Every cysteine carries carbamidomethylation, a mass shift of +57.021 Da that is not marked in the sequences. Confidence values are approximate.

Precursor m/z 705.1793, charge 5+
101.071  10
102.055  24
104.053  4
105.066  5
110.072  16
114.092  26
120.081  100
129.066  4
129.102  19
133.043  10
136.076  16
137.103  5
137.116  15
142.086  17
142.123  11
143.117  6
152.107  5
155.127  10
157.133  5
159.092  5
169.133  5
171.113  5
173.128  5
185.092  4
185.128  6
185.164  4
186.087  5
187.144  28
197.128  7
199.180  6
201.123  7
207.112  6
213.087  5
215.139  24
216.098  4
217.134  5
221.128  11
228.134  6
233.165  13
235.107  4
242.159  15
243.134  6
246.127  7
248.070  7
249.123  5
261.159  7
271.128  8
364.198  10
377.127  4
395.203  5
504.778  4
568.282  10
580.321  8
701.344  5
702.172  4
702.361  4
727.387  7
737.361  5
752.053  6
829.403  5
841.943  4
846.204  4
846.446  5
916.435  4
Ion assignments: 395.203 y3 +YGR | 580.321 y5 +GK | 727.387 y6 +F | 364.198 y6 2+ | 243.134 y6 3+ | 841.943 y15 2+ | 752.053 y21 3+ | 142.086 b1 +(ac)-V | 271.128 b2 +E | 504.778 b9 2+ | 114.092 a1 | 228.134 int(IGG) | 102.055 imm. E | 120.081 imm. F | 136.076 imm. Y
Candidate sequences:
1. (ac)-VEADRPGKLFIGGLNTETNEKALEAVFGKYGR	90%
Modifications: acetylation on the N-terminus
Calculated mass: 3520.8314 Da
Precursor mass error: +8.1 ppm
Share of listed intensity explained: 40%
Bonds covered: 8 of 31
Source protein: RNA-binding motif protein, X chromosome (RBMX, P38159)
Position in protein: 2-33
Neutral mass: 3520.860 Da
Order not shown by the fragments: A3-L9, F10-I11, G12-E17, T18-V26, G28-K29, Y30-R32

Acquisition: Taxonomy: Homo sapiens. Recorded for this sample: material: prostate tissue (FFPE radical prostatectomy); extract: whole cell protein extract, SAX fractionated; method: Super-SILAC spike-in reference, Q Exactive. Proteolytic enzyme: trypsin. Fragmentation method: HCD.